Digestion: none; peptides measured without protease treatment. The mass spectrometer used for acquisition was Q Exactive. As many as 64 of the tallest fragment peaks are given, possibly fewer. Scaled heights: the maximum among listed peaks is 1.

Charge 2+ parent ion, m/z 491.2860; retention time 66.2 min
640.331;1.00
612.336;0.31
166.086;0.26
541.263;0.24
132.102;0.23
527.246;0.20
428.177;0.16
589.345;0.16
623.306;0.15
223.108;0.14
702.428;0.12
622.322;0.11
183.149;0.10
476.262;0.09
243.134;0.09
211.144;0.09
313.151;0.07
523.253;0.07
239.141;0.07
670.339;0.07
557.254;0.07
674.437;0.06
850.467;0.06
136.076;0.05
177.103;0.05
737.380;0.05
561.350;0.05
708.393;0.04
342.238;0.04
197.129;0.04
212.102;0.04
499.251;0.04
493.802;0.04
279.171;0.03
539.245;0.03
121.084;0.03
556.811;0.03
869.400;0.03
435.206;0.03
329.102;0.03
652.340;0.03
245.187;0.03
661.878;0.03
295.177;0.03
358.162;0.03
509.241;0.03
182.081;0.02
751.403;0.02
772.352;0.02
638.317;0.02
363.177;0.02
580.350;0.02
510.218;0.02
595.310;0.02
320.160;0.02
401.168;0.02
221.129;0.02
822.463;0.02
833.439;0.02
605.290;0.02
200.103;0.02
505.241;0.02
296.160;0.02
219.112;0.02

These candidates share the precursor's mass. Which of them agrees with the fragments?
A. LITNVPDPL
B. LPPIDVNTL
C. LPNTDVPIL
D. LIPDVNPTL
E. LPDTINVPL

Answer C: LPNTDVPIL. Matched b and y ion counts: 2 for A, 3 for B, 8 for C, 2 for D and 3 for E.

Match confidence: 98%
Assignments: y(1) (132.102) | y(2) (245.187) | y(3) (342.238) | b(2) (211.144) | b(5) (541.263) | b(6) (640.331) | b(7) (737.380) | b(8) (850.467) | b(5)-H2O (523.253) | b(6)-H2O (622.322) | b(6)-NH3 (623.306) | b(8)-NH3 (833.439) | a(2) (183.149) | a(6) (612.336) | int VP (197.129) | int PN (212.102) | int PNT (313.151) | int PNTD (428.177) | int PNTDV (527.246)